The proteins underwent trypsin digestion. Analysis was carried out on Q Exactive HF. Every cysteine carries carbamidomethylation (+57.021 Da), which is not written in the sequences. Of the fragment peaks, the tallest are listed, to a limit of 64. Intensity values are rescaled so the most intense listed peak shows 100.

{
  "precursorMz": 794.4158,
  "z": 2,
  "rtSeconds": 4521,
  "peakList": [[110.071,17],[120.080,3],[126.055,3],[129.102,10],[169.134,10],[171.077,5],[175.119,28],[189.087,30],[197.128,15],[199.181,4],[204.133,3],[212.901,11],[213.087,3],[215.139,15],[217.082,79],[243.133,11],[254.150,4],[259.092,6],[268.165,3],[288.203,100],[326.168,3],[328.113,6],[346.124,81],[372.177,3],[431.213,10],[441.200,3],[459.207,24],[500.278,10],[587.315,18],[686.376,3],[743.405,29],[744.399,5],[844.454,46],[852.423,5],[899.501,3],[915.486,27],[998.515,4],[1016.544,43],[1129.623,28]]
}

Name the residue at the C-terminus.
R (arginine).

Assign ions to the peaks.
y1 (175.119) | a2 (189.087) | int(LT-18) (197.128) | int(PD) (213.087) | int(LT) (215.139) | b2 (217.082) | int(EI) (243.133) | int(EE) (259.092) | y2 (288.203) | int(PDL) (326.168) | b3-18 (328.113) | b3 (346.124) | int(EEI) (372.177) | a4 (431.213) | b4-18 (441.200) | b4 (459.207) | y4 (500.278) | y5 (587.315) | y7 (743.405) | y8 (844.454) | y9 (915.486) | y10 (1016.544) | y11 (1129.623)

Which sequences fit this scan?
{"SEEILTATGVSPDLR": "almost certain"}